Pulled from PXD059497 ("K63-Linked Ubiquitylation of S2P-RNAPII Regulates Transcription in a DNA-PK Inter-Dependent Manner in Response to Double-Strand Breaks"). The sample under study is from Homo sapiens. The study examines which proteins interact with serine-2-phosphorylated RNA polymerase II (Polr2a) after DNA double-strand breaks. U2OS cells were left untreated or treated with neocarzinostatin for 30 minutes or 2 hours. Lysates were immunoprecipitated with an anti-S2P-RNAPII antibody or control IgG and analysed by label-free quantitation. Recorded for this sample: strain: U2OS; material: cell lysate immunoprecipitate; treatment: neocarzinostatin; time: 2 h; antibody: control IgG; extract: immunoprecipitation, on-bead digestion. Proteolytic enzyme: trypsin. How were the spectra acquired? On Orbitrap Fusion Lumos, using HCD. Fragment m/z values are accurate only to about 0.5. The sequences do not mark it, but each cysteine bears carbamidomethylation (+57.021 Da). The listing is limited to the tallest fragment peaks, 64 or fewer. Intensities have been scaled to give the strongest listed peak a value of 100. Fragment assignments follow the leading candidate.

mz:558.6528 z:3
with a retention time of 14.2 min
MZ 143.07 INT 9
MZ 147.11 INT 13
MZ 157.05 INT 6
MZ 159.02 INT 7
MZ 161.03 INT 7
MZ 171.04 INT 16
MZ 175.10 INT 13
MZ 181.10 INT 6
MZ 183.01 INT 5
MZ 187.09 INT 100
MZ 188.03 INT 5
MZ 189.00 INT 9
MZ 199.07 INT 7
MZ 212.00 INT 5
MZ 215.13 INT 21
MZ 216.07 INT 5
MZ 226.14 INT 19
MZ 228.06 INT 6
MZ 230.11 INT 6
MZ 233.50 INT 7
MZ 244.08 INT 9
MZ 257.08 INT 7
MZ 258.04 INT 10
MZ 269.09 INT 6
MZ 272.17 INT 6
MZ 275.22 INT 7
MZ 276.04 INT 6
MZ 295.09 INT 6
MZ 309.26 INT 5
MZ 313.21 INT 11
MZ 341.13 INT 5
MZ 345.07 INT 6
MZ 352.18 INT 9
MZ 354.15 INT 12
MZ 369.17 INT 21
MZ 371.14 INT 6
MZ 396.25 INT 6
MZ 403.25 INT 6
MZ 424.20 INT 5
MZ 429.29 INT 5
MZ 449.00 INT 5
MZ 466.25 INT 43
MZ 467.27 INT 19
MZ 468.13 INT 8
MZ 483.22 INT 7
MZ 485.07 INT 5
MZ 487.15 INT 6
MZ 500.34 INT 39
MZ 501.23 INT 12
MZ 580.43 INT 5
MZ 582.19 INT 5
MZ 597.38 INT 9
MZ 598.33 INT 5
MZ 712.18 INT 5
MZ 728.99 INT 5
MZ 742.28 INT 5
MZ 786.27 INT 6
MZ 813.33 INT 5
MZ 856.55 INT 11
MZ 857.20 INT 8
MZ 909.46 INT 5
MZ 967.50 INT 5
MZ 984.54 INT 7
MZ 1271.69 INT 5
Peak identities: 147.11 is y1+ +K; 275.22 is y2+ +K; 500.34 is y4+ +PK; 856.55 is y7+ +NEI; 984.54 is y8+ +Q; 215.13 is b2+ +TL; 466.25 is b9++; 258.04 is y2-NH3+; 187.09 is a2+; 501.23 is y4+ isotope
Top candidate: TLSTSSIQNEIPKKK 0.99
PTMs: none; Mass error: +0.4 ppm; Taxon: Homo sapiens; Order taken from the database: T1-L2, S3-I7, E10-I11, P12-K13